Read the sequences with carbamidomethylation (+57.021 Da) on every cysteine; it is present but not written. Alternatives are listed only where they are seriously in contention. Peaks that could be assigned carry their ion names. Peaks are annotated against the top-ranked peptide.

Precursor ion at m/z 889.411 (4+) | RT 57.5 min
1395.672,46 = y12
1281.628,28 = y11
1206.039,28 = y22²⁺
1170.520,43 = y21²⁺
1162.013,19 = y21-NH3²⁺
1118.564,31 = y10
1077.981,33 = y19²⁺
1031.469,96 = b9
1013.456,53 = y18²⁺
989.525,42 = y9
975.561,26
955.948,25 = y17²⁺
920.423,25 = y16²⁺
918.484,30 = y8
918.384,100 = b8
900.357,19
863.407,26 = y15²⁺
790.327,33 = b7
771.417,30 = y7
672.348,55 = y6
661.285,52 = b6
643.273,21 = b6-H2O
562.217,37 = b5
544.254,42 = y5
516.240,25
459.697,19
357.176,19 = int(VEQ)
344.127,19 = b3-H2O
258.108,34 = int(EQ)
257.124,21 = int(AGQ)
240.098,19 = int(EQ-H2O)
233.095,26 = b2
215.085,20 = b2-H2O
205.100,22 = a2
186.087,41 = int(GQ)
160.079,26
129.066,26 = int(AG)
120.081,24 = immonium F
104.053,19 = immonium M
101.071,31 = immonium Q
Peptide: MTEAEVEQLLAGQEDANGCINYEAFVKHIMSG
Assignment confidence: 99%
Alternative assignments: nothing close
Mods: only the fixed ones
Monoisotopic mass: 3553.6164 Da
Cleavages seen: 21 of 31
Protein match: Myosin light chain 4 (MYL4, P12829)
Location: 166-197
Species: Homo sapiens
Residues whose order the peaks leave open: M1-T2, E3-E5, G12-Q13, G18-I20, H28-G32

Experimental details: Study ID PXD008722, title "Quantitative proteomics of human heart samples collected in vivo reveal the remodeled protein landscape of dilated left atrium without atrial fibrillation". The sample comes from Homo sapiens. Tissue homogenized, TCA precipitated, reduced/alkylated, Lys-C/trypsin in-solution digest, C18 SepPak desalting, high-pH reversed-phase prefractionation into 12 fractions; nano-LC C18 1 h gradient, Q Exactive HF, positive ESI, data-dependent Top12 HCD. The sample: material: right atrium biopsy; clinical group: mitral valve regurgitation; fraction: 4. Cleavage enzyme: trypsin. MS/MS fragmentation: HCD.